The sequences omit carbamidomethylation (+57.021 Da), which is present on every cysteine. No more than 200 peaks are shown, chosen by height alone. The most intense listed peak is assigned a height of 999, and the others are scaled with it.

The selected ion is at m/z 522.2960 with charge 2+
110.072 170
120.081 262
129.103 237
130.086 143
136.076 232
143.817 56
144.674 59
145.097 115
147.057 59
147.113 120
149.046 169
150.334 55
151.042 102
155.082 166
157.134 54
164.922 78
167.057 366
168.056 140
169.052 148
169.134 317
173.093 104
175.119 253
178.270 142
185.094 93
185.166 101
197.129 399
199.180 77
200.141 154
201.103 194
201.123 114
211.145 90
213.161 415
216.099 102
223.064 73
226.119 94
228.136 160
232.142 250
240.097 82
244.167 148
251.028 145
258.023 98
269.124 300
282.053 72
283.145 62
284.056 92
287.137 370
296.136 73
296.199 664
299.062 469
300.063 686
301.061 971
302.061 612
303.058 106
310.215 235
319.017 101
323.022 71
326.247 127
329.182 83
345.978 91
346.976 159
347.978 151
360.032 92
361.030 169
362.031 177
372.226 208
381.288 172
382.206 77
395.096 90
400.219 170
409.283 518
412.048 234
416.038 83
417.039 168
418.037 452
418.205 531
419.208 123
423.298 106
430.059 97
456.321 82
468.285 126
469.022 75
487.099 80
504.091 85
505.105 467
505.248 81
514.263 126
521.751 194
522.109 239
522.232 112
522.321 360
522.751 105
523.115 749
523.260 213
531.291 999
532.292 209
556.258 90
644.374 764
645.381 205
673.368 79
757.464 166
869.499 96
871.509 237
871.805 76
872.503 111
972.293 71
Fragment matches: 531.291 [y5], 644.374 [y6], 418.205 [y4], 287.137 [b3], 269.124 [b3-H2O], 175.119 [y1], 232.142 [y2], 871.509 [y8], 532.292 [y5 13C], 372.226 [a4], 645.381 [y6 13C], 400.219 [b4], 757.464 [y7], 155.082 [b2-H2O], 514.263 [y5-NH3], 419.208 [y4 13C], 145.097 [a2], 173.093 [b2], 329.182 [int(TNL)], 382.206 [b4-H2O]
Top candidate: ATNLILGEGR (confidence 99%)
Modified residues: none
Mass error: +0.3 ppm
Explained intensity: 25%
Precursor neutral mass: 1042.577 Da

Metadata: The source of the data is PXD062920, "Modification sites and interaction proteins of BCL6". The specimen is from Homo sapiens. The sample: material: BCL6 immunocomplex gel band; extract: BCL6 immunoprecipitation, in-gel trypsin digest; treatment: bait: BCL6. Digestion was done with trypsin. Note that the data were acquired on Orbitrap Fusion Lumos with HCD fragmentation.